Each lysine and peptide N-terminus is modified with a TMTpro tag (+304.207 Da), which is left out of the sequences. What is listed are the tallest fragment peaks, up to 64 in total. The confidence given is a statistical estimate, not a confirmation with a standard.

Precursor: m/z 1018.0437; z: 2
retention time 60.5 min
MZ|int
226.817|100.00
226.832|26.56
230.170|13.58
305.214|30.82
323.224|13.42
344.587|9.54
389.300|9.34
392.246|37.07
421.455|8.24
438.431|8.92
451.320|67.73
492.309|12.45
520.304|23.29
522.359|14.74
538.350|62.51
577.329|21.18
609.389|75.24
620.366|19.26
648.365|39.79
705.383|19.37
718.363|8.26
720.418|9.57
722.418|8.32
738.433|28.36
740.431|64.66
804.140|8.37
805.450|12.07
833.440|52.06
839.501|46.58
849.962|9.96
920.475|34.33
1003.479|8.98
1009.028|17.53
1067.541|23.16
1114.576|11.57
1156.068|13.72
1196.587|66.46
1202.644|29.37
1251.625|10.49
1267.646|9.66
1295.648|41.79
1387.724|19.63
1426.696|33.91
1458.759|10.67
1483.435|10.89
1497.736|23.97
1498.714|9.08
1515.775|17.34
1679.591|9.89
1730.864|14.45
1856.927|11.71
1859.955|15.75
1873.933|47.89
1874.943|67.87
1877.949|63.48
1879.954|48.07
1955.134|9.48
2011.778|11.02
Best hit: SQGAGQSFEVMASK - near certain, 99%
Calculated monoisotopic mass: 2034.0701 Da
Precursor error: +1.3 ppm
Intensity explained: 59%
Backbone bonds with an ion: 13 of 13
Protein's organism: Bdellovibrio bacteriovorus
Order not shown by the fragments: none
Explained peaks: whole tag at 305.214, b1 at 392.246, y1 at 451.320, a2 at 492.309, b2 at 520.304, y2 at 538.350, b3 at 577.329, y3 at 609.389, a4 at 620.366, b4 at 648.365, b5 at 705.383, y4-H2O at 722.418, y4 at 740.431, a6 at 805.450, b6 at 833.440, y5 at 839.501, b7 at 920.475, p-H2O²⁺ at 1009.028, b8 at 1067.541, b9 at 1196.587, y8 at 1202.644, b10 at 1295.648, y10 at 1387.724, b11 at 1426.696, y11 at 1458.759, b12 at 1497.736, y12 at 1515.775

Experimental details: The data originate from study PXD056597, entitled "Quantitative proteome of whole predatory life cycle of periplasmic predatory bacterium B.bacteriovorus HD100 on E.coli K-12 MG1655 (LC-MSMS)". The sample was prepared from Bdellovibrio bacteriovorus HD100. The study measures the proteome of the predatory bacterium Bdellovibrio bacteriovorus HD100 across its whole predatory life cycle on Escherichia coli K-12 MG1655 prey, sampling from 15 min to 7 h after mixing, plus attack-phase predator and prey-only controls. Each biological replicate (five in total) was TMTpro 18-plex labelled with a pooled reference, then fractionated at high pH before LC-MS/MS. Sample conditions: strain: HD100 and K-12 MG1655; material: cell pellet; genotype: wild type; medium: Ca/HEPES buffer. Digestion enzyme: trypsin. The experiment used Orbitrap Fusion Lumos as its mass spectrometer.